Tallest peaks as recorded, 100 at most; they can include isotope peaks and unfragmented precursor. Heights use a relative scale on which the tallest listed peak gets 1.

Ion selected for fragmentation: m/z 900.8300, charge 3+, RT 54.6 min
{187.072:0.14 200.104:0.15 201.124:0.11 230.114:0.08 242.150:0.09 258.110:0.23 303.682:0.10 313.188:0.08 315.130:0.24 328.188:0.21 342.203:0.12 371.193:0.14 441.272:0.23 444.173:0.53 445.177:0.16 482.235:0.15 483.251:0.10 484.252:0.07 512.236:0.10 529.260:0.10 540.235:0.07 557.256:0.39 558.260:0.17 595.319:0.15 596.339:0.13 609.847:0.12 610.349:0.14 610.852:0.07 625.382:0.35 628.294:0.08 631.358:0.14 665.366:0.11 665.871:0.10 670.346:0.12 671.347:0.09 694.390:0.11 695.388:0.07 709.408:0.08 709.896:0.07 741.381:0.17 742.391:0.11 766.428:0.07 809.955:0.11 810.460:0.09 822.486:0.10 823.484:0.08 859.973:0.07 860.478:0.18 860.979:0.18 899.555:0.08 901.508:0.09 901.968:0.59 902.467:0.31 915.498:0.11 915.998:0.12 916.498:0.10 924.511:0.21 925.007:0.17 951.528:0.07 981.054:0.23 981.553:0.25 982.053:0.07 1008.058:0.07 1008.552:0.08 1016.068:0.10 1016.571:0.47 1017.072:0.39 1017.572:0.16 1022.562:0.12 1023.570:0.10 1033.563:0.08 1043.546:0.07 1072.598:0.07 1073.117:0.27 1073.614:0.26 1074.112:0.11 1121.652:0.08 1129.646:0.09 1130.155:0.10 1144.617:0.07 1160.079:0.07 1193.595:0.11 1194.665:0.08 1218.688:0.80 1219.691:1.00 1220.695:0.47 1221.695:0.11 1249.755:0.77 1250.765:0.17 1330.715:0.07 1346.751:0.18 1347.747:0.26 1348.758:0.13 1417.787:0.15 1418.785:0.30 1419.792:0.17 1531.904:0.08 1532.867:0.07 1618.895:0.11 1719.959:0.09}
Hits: no peptide assigned
Precursor neutral mass: 2699.468 Da

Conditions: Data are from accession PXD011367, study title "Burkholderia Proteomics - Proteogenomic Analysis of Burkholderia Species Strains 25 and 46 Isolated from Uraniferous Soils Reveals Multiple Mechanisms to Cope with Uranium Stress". Organism(s): Burkholderia sp. H5.7(2011). Recorded for this sample: strain: SRS-46; genome: SAMN08567954; material: cells; treatment: untreated (no uranium); dose: 0 µM uranium; time: 1 day; medium: 4 M medium with 0.04% yeast extract. Digestion of the proteins employed trypsin. The peptides were measured on Q Exactive.